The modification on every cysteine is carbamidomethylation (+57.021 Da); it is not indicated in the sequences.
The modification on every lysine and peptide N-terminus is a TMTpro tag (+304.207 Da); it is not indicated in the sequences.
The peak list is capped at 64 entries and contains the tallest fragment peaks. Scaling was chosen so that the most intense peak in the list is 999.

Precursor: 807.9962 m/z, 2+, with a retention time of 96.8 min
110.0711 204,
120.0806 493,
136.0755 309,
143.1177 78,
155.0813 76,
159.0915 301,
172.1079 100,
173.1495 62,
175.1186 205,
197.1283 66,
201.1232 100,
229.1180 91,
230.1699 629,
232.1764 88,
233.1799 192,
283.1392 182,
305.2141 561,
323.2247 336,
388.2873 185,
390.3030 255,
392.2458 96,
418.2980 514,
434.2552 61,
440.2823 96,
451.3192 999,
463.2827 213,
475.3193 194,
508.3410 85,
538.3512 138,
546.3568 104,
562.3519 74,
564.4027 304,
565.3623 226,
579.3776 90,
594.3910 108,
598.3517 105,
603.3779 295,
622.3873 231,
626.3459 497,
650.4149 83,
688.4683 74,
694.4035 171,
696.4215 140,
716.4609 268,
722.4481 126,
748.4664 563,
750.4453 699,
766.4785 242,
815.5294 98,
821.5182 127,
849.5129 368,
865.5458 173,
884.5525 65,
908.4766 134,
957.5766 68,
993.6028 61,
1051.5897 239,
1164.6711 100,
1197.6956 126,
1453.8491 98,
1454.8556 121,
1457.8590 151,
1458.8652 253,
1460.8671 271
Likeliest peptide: LGFQVW[Oxidation]LK, fairly high, 90%
Molecular formula: C66[13C]14H125N13[15N]4O17; Calculated mass: 1613.9790 Da; Error: -0.7 ppm; Bonds covered: 7 of 7; Taxon: Homo sapiens; Observed mass: 1613.978 Da; Residues the ladder does not order: none
What each peak is: 120.0806 [F immonium], 159.0915 [W immonium], 305.2141 [tag ion], 390.3030 [a1], 418.2980 [b1], 451.3192 [y1], 475.3193 [b2], 564.4027 [y2], 594.3910 [a3], 622.3873 [b3], 722.4481 [a4], 748.4664 [y3-18], 750.4453 [b4], 766.4785 [y3], 821.5182 [a5], 849.5129 [b5], 865.5458 [y4], 993.6028 [y5], 1051.5897 [b6], 1164.6711 [b7], 1197.6956 [y7]

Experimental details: The biological source of the sample is Homo sapiens. Cleavage enzyme: trypsin. Mass spectrometer: Orbitrap Exploris 480. Fragmentation method: HCD.